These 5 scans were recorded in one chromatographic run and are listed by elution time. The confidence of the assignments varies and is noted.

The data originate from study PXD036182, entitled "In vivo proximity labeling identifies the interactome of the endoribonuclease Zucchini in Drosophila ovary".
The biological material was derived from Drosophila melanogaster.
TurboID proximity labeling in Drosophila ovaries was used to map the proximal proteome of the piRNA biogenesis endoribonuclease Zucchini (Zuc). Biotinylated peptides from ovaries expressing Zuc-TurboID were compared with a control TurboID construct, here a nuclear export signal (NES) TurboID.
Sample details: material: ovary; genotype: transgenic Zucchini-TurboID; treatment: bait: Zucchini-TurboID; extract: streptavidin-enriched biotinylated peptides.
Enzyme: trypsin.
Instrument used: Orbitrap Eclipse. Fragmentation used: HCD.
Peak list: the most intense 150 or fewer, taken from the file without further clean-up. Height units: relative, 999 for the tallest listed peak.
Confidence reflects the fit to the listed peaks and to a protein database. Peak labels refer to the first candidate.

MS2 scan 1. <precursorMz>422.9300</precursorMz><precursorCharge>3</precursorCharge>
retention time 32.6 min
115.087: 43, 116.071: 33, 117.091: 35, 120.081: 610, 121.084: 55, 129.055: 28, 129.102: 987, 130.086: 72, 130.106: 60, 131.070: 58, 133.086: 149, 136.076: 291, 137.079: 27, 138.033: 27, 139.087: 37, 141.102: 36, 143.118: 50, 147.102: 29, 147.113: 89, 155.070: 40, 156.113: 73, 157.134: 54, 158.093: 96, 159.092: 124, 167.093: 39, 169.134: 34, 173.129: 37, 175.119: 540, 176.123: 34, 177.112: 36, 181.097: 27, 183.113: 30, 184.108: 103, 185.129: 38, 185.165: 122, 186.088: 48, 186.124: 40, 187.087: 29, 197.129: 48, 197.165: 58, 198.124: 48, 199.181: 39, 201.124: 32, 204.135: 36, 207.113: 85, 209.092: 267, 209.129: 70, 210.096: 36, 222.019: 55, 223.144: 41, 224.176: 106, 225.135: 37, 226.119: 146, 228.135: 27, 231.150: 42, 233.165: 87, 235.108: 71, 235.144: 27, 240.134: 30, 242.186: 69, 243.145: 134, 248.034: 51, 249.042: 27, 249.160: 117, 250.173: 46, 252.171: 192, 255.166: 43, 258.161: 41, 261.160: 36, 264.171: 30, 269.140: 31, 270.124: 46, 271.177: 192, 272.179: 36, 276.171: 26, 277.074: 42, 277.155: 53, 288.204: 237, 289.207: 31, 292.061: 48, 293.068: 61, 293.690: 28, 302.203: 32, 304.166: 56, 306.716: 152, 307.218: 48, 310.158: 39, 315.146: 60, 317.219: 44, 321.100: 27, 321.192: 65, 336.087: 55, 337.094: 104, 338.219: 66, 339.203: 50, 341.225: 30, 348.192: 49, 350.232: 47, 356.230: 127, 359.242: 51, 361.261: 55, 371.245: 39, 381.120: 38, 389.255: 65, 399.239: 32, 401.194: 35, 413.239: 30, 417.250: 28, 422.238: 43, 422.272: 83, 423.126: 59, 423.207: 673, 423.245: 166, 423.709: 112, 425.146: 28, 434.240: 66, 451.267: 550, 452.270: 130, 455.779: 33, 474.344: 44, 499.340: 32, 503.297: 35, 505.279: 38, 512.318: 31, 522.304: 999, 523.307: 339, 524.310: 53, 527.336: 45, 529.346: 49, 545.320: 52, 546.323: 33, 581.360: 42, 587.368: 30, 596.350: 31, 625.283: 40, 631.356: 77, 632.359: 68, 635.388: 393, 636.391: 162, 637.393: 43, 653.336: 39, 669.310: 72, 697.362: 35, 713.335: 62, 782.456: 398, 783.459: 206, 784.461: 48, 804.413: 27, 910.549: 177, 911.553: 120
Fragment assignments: {"175.119": "y1", "288.204": "y2", "451.267": "y3", "522.304": "y4", "635.388": "y5", "782.456": "y6", "910.549": "y7", "455.779": "y7^2", "512.318": "y8^2", "243.145": "b2", "356.230": "b3", "158.093": "y1-NH3", "271.177": "y2-NH3", "434.240": "y3-NH3", "505.279": "y4-NH3", "225.135": "b2-H2O", "226.119": "b2-NH3", "338.219": "b3-H2O", "339.203": "b3-NH3", "157.134": "int(LA-CO)", "185.129": "int(LA)", "207.113": "int(AY-CO)", "233.165": "int(FL-CO)", "235.108": "int(AY)", "242.186": "int(KI)", "249.160": "int(YL-CO)", "261.160": "int(FL)", "276.171": "int(KF)", "277.155": "int(YL)", "348.192": "int(LAY)", "389.255": "int(IKF)", "120.081": "imm F", "136.076": "imm Y", "121.084": "imm F 13C", "137.079": "imm Y 13C", "176.123": "y1 13C", "272.179": "y2-NH3 13C", "289.207": "y2 13C", "452.270": "y3 13C", "523.307": "y4 13C", "524.310": "y4 13C2", "636.391": "y5 13C", "637.393": "y5 13C2", "783.459": "y6 13C", "784.461": "y6 13C2", "911.553": "y7 13C"}
Peptide call: NKIKFLAYLR as its M+1 isotope (99%)

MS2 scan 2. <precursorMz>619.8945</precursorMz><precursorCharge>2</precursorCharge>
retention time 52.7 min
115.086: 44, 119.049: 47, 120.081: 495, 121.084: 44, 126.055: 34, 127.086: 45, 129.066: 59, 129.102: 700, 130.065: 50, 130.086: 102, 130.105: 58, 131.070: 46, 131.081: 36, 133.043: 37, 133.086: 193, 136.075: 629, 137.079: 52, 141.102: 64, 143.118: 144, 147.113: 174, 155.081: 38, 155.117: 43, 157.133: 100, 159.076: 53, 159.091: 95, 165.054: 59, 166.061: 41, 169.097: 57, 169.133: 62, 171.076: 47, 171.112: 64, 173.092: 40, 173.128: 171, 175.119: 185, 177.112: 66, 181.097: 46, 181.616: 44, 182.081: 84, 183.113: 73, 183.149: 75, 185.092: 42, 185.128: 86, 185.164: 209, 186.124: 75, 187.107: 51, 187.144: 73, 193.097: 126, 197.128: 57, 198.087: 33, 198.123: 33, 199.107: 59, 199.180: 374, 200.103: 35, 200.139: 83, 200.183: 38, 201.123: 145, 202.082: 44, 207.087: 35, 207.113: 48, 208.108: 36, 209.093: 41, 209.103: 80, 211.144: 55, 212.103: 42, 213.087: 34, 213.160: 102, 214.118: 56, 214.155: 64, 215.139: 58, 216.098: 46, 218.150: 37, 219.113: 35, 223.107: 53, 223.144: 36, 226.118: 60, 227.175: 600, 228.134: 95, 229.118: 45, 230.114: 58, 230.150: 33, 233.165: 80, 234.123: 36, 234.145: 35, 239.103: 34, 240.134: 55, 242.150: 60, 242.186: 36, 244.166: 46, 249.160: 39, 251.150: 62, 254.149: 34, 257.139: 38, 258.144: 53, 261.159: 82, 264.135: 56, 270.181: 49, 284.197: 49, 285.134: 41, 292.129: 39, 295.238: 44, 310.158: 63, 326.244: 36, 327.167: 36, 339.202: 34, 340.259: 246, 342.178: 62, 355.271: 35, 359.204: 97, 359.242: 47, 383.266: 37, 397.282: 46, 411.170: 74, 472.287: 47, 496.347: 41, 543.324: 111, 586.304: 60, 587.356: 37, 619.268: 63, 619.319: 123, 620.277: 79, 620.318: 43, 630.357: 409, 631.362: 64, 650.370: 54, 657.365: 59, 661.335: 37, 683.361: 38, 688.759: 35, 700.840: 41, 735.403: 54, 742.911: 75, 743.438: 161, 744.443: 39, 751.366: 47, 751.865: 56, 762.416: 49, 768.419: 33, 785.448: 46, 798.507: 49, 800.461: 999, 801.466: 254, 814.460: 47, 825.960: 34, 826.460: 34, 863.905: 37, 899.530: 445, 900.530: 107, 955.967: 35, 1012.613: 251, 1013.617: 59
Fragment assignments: {"175.119": "y1", "359.204": "y3", "472.287": "y4", "543.324": "y5", "630.357": "y6", "743.438": "y7", "800.461": "y8", "899.530": "y9", "1012.613": "y10", "227.175": "b2", "340.259": "b3", "496.347": "b5", "342.178": "y3-NH3", "199.180": "a2", "240.134": "int(GIS-H2O)", "258.144": "int(GIS)", "270.181": "int(LVG)", "326.244": "int(LLV)", "383.266": "int(LLVG)", "200.183": "a2 13C", "631.362": "y6 13C", "744.443": "y7 13C", "801.466": "y8 13C", "900.530": "y9 13C", "1013.617": "y10 13C"}
Peptide call: LLLVGISALPSR (99%)

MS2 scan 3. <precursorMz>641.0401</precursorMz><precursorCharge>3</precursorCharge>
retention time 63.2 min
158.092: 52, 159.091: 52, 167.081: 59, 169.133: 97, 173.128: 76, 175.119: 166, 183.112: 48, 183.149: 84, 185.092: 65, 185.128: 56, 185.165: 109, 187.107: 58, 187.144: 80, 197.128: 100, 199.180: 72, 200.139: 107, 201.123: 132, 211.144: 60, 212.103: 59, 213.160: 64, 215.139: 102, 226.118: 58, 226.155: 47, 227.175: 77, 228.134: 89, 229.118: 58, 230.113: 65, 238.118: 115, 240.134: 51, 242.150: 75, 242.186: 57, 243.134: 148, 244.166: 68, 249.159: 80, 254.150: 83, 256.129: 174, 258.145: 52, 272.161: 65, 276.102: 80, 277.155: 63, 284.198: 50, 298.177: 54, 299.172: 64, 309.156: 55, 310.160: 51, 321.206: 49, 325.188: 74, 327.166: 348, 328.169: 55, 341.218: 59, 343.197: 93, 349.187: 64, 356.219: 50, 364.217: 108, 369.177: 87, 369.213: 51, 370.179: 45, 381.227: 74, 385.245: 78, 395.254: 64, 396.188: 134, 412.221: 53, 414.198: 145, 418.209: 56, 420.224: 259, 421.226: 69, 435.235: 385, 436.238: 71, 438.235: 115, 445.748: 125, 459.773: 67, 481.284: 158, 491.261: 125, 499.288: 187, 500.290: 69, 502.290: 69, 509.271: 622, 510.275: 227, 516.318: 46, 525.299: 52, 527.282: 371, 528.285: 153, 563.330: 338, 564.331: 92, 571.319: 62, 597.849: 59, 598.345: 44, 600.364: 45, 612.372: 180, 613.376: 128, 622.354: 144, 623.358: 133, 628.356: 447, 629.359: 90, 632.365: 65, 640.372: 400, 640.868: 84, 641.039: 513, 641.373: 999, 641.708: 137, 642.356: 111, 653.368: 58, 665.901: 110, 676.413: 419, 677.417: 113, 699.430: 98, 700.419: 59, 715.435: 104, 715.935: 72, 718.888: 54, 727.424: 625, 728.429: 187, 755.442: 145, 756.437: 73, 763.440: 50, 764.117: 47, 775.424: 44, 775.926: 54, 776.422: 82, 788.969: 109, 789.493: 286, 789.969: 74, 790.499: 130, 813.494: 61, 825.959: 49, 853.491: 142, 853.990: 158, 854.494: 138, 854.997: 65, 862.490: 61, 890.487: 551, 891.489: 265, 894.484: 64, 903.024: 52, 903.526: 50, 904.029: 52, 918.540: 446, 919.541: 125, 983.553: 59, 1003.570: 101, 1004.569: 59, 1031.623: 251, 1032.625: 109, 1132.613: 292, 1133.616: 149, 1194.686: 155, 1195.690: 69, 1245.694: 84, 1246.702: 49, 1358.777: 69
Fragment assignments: none
Peptide call: none found

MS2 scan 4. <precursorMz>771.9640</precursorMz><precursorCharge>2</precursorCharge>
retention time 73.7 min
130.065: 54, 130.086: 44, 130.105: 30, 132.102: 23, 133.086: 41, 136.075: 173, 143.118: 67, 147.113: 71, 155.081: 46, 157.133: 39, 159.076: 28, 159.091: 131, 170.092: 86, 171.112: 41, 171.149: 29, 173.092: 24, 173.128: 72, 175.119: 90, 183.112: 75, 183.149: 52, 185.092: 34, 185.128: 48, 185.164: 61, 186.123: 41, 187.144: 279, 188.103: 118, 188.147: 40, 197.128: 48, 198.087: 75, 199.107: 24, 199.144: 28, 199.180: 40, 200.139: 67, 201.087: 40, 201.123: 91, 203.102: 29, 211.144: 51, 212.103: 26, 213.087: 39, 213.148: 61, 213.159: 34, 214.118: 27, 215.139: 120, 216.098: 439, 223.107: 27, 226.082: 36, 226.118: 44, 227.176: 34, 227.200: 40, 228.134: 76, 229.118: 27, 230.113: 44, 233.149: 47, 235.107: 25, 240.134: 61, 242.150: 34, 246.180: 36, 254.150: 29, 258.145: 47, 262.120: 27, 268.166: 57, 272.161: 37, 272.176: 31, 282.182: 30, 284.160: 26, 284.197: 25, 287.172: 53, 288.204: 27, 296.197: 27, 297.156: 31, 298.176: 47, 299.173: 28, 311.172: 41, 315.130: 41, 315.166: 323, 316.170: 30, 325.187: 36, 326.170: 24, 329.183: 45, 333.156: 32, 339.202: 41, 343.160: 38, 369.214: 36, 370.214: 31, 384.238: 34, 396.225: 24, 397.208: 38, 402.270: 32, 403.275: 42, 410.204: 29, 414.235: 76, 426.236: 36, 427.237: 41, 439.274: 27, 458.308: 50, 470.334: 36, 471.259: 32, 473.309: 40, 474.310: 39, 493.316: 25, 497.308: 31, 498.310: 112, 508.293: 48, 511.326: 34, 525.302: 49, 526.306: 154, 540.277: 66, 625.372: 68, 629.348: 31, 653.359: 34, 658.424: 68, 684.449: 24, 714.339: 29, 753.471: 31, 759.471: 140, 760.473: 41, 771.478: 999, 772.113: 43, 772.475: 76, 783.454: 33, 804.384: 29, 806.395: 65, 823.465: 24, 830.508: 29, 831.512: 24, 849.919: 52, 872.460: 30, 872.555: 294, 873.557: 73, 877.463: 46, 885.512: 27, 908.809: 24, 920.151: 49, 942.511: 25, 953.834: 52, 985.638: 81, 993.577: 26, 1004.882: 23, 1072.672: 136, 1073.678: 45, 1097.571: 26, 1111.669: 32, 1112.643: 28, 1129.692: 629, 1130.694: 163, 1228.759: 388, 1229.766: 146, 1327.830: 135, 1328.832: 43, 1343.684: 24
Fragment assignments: {"175.119": "y1", "288.204": "y2", "458.308": "y4", "658.424": "y6", "759.471": "y7", "872.555": "y8", "985.638": "y9", "1072.672": "y10", "1129.692": "y11", "1228.759": "y12", "1327.830": "y13", "216.098": "b2", "315.166": "b3", "414.235": "b4", "471.259": "b5", "198.087": "b2-H2O", "297.156": "b3-H2O", "396.225": "b4-H2O", "540.277": "b6-H2O", "653.359": "b7-H2O", "188.103": "a2", "287.172": "a3", "143.118": "int(AV-CO)", "171.112": "int(AV)", "171.149": "int(VV-CO)", "173.128": "int(SI-CO)", "183.112": "int(SI-H2O)", "187.144": "int(IT-CO)", "197.128": "int(IT-H2O)", "199.144": "int(VV)", "199.180": "int(II-CO)", "201.123": "int(SI)", "215.139": "int(IT)", "227.176": "int(II)", "240.134": "int(GSI-H2O)", "258.145": "int(GSI)", "284.197": "int(LGI)", "188.147": "int(IT-CO) 13C", "316.170": "b3 13C", "760.473": "y7 13C", "873.557": "y8 13C", "1073.678": "y10 13C", "1130.694": "y11 13C", "1229.766": "y12 13C", "1328.832": "y13 13C"}
Peptide call: [+57.0215]-SAVVGSIITSLGILR (65%)

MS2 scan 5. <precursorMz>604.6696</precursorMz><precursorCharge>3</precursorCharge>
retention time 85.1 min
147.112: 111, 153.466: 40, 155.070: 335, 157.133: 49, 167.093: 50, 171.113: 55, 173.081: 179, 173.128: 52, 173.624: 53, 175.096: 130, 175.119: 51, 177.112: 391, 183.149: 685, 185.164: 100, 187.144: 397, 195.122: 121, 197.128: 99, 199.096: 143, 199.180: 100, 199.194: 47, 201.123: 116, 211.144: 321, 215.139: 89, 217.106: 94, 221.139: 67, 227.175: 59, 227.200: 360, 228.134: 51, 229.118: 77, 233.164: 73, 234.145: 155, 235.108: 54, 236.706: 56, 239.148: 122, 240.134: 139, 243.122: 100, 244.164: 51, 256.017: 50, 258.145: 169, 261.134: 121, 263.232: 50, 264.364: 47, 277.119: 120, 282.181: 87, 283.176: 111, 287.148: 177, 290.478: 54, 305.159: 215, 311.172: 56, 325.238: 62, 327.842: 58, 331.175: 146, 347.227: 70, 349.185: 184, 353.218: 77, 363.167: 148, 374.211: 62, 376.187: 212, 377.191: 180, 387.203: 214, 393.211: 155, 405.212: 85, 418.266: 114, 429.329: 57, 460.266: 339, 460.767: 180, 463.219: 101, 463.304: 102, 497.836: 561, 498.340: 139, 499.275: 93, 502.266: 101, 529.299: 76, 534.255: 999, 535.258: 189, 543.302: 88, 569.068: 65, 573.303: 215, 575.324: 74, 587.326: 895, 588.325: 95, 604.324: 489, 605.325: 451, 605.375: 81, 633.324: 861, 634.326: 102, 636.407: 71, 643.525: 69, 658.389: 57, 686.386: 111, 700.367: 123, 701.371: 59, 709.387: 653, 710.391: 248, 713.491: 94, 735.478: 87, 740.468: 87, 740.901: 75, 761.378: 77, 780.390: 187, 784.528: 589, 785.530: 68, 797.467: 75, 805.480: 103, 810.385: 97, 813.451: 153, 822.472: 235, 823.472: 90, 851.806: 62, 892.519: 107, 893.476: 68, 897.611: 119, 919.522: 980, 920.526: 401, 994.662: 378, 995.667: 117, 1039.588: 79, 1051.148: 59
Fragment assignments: {"147.112": "y1", "234.145": "y2", "347.227": "y3", "418.266": "y4", "709.387": "y6", "822.472": "y7", "919.522": "y8", "460.266": "y8^2", "171.113": "b1", "258.145": "b2", "405.212": "b3", "534.255": "b4", "633.324": "b5", "780.390": "b6", "893.476": "b7", "201.123": "y4-NH3^2", "529.299": "y5-NH3", "240.134": "b2-H2O", "387.203": "b3-H2O", "605.325": "a5", "363.167": "int(YQA)", "376.187": "int(FEV)", "463.219": "int(SFEV)", "502.266": "int(PIYQ)", "573.303": "int(PIYQA)", "686.386": "int(PIYQAI)", "460.767": "y8^2 13C", "535.258": "b4 13C", "634.326": "b5 13C", "710.391": "y6 13C", "823.472": "y7 13C", "920.526": "y8 13C"}
Peptide call: [+57.0215]-ISFEVFLPIYQAISK (90%)